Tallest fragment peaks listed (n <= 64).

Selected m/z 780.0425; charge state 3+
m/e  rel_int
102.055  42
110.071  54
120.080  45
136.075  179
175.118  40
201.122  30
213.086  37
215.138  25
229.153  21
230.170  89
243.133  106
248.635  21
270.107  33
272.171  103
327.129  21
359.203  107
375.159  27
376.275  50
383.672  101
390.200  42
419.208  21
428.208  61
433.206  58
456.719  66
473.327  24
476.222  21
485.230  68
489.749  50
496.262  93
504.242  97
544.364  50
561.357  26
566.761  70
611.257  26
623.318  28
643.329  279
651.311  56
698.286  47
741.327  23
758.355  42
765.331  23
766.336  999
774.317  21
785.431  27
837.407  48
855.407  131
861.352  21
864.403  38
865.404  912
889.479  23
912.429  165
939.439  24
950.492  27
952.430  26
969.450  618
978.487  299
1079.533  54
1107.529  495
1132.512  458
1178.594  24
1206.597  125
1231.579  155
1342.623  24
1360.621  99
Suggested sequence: (tmt)-C(cam)NFDVLEVYGGPDFHSPR (very high, 99%)
Modifications: a TMT 6/10/11-plex tag on the N-terminus and carbamidomethylation on C1 | Formula: C102[13C]4H153N26[15N]O31S | Calculated monoisotopic mass: 2337.1051 Da | Intensity explained: 90% | Bonds covered: 17 of 17 | Source protein: Cubilin (CUBN, A0ABI7YTC7) | Measured neutral mass: 2337.106 Da | Order not shown by the fragments: none
Fragment ions: 175.118 (y1+), 272.171 (y2+), 359.203 (y3+), 496.262 (y4+), 248.635 (y4++), 643.329 (y5+), 758.355 (y6+), 855.407 (y7+), 428.208 (y7++), 912.429 (y8+), 456.719 (y8++), 969.450 (y9+), 485.230 (y9++), 1132.512 (y10+), 566.761 (y10++), 1231.579 (y11+), 1360.621 (y12+), 390.200 (b1+), 504.242 (b2+), 651.311 (b3+), 766.336 (b4+), 865.404 (b5+), 978.487 (b6+), 1107.529 (b7+), 1206.597 (b8+), 741.327 (y6-NH3+), 952.430 (y9-NH3+), 476.222 (y9-H2O++), 1342.623 (y12-H2O+), 623.318 (a3+), 837.407 (a5+), 950.492 (a6+), 1079.533 (a7+), 213.086 (PD internal), 215.138 (LE-CO internal), 243.133 (LE internal), 270.107 (GPD internal), 327.129 (GGPD internal), 102.055 (imm E), 110.071 (imm H), 120.080 (imm F), 136.075 (imm Y), 230.170 (cleaved tag)

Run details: The specimen is from Felis catus. Enzyme used for proteolysis: trypsin. Instrument of acquisition: Orbitrap Fusion Lumos.